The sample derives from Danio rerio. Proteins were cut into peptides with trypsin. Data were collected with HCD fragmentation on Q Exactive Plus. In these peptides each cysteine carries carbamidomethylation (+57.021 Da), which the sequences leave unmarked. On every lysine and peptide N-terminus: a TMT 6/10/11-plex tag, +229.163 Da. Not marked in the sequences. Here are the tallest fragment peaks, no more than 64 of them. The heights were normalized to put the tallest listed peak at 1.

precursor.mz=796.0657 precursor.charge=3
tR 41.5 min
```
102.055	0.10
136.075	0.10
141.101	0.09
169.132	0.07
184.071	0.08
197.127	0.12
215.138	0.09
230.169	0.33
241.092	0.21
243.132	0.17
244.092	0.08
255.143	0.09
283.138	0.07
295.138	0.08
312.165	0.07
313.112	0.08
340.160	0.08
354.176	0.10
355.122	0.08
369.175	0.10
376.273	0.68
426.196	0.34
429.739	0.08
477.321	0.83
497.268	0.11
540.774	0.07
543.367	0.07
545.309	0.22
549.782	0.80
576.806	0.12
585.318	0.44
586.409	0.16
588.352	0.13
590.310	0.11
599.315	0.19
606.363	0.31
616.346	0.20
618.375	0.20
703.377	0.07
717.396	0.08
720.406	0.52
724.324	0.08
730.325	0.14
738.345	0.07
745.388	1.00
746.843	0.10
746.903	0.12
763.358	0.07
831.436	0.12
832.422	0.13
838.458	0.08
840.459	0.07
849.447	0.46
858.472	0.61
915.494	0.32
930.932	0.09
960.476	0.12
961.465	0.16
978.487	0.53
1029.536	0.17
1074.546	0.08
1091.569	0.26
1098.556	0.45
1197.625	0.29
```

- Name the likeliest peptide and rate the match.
  SIDAEIGNS(ph)VLEENETK
Conf.: almost certain, 99%

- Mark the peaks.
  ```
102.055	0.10 immonium E
136.075	0.10 unknown
141.101	0.09 unknown
169.132	0.07 unknown
184.071	0.08 unknown
197.127	0.12 unknown
215.138	0.09 internal-EI-CO
230.169	0.33 tag ion
241.092	0.21 unknown
243.132	0.17 internal-EI
244.092	0.08 internal-EN
255.143	0.09 unknown
283.138	0.07 unknown
295.138	0.08 unknown
312.165	0.07 unknown
313.112	0.08 unknown
340.160	0.08 unknown
354.176	0.10 unknown
355.122	0.08 unknown
369.175	0.10 unknown
376.273	0.68 y(1)
426.196	0.34 unknown
429.739	0.08 unknown
477.321	0.83 y(2)
497.268	0.11 unknown
540.774	0.07 unknown
543.367	0.07 unknown
545.309	0.22 b(3)
549.782	0.80 unknown
576.806	0.12 unknown
585.318	0.44 unknown
586.409	0.16 unknown
588.352	0.13 y(3)-H2O
590.310	0.11 unknown
599.315	0.19 unknown
606.363	0.31 y(3)
616.346	0.20 b(4)
618.375	0.20 unknown
703.377	0.07 y(4)-NH3
717.396	0.08 a(5)
720.406	0.52 y(4)
724.324	0.08 unknown
730.325	0.14 unknown
738.345	0.07 unknown
745.388	1.00 b(5)
746.843	0.10 unknown
746.903	0.12 unknown
763.358	0.07 unknown
831.436	0.12 y(5)-H2O
832.422	0.13 y(5)-NH3
838.458	0.08 unknown
840.459	0.07 b(6)-H2O
849.447	0.46 y(5)
858.472	0.61 b(6)
915.494	0.32 b(7)
930.932	0.09 unknown
960.476	0.12 y(6)-H2O
961.465	0.16 y(6)-NH3
978.487	0.53 y(6)
1029.536	0.17 b(8)
1074.546	0.08 y(7)-NH3
1091.569	0.26 y(7)
1098.556	0.45 b(9)-H3PO4
1197.625	0.29 b(10)-H3PO4
```

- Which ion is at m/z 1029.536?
  The peak at m/z 1029.536 is assigned to b(8), which represents the first 8 residues (SIDAEIGN), charge 1+.